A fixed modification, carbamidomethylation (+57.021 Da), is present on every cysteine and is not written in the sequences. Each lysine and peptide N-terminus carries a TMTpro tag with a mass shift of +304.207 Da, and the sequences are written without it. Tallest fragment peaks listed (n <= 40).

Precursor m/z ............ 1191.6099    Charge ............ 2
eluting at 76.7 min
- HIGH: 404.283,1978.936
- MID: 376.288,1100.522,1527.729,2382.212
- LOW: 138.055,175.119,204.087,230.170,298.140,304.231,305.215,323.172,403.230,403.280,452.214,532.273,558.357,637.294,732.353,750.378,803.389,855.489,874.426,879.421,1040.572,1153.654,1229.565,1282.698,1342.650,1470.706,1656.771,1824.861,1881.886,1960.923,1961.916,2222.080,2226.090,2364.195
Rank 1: VPGPAEGQLEPEAAAEEVER
Chance of being right: 0.99
Theoretical neutral mass: 2381.2035 Da
Precursor mass error: +0.7 ppm
Explained intensity: 89%
Bonds covered: 15 of 19
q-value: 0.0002
Measured neutral mass: 2381.205 Da
Stretches of unproven order: P4-A5, P11-E12, A15-E16, V18-E19
Peak identities: 175.119 y1, 298.140 internal-PAE, 305.215 intact tag, 323.172 internal-PGPA, 376.288 a1, 403.230 y3, 404.283 b1, 452.214 internal-PGPAE, 532.273 y4, 558.357 b3, 732.353 y6, 803.389 y7, 855.489 b6, 874.426 y8, 1040.572 b8, 1100.522 y10, 1153.654 b9, 1229.565 y11, 1282.698 b10, 1342.650 y12, 1470.706 y13, 1527.729 y14, 1656.771 y15, 1824.861 y17, 1881.886 y18, 1960.923 y19-H2O, 1961.916 y19-NH3, 1978.936 y19, 2382.212 prec

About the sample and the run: The sample was sourced from Rattus norvegicus. The sample: material: hippocampus; time: young adult (8 weeks old at start); tmt mix: ethanol gavage and water gavage rats; fraction: 5. Enzyme: trypsin. The instrument was Q Exactive HF.